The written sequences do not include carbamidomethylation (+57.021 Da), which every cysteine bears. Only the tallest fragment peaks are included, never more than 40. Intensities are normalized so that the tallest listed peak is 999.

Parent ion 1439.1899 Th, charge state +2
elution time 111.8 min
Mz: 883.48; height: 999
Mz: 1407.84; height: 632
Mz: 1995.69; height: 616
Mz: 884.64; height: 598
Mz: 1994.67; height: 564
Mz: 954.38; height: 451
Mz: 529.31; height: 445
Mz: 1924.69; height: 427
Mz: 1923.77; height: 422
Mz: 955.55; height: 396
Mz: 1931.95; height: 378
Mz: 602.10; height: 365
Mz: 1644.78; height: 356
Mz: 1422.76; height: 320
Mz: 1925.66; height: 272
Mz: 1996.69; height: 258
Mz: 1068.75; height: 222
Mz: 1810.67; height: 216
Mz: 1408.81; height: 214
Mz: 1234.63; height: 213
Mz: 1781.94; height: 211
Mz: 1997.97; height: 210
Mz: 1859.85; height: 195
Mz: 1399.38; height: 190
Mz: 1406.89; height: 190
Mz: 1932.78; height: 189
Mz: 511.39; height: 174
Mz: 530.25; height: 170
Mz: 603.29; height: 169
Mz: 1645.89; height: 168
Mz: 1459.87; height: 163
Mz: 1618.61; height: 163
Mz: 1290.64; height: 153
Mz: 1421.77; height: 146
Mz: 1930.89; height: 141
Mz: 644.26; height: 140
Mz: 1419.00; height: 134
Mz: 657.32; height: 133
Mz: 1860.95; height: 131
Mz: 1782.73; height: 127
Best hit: [-17.0265]-QAYGQALAM[+15.9949]YHGQTYQIAPEQPLGDK
Reliability: 90%
Theoretical neutral mass: 2876.3439 Da | Matched intensity: 57% | Source protein: Intermembrane phospholipid transport system binding protein MlaC (mlaC, P0ADV7) | Measured neutral mass: 2876.365 Da | Stretches of unproven order: Q1-A6, L7-Y10, T14-Q16, P19-E20, P22-K26
Explained peaks:
Mz: 883.48; height: 999; ion: y8
Mz: 1407.84; height: 632; ion: ?
Mz: 1995.69; height: 616; ion: b18 isotope
Mz: 884.64; height: 598; ion: y8 isotope
Mz: 1994.67; height: 564; ion: b18
Mz: 954.38; height: 451; ion: y9
Mz: 529.31; height: 445; ion: y5
Mz: 1924.69; height: 427; ion: b17 isotope
Mz: 1923.77; height: 422; ion: b17
Mz: 955.55; height: 396; ion: ?
Mz: 1931.95; height: 378; ion: ?
Mz: 602.10; height: 365; ion: b6
Mz: 1644.78; height: 356; ion: y15
Mz: 1422.76; height: 320; ion: ?
Mz: 1925.66; height: 272; ion: ?
Mz: 1996.69; height: 258; ion: ?
Mz: 1068.75; height: 222; ion: ?
Mz: 1810.67; height: 216; ion: b16
Mz: 1408.81; height: 214; ion: ?
Mz: 1234.63; height: 213; ion: ?
Mz: 1781.94; height: 211; ion: y16
Mz: 1997.97; height: 210; ion: ?
Mz: 1859.85; height: 195; ion: ?
Mz: 1399.38; height: 190; ion: ?
Mz: 1406.89; height: 190; ion: ?
Mz: 1932.78; height: 189; ion: ?
Mz: 511.39; height: 174; ion: ?
Mz: 530.25; height: 170; ion: y5 isotope
Mz: 603.29; height: 169; ion: b6 isotope
Mz: 1645.89; height: 168; ion: y15 isotope
Mz: 1459.87; height: 163; ion: y13
Mz: 1618.61; height: 163; ion: ?
Mz: 1290.64; height: 153; ion: b12
Mz: 1421.77; height: 146; ion: ?
Mz: 1930.89; height: 141; ion: ?
Mz: 644.26; height: 140; ion: ?
Mz: 1419.00; height: 134; ion: ?
Mz: 657.32; height: 133; ion: y6
Mz: 1860.95; height: 131; ion: ?
Mz: 1782.73; height: 127; ion: ?

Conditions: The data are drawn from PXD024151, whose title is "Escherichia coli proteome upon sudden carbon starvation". Sample species: Escherichia coli. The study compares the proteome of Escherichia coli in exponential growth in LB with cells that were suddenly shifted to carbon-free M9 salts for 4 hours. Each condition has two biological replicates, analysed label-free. The peptides come from proteins digested with trypsin. Recorded with CID fragmentation (instrument: LTQ Orbitrap Elite). Fragment tolerance: 0.5 m/z.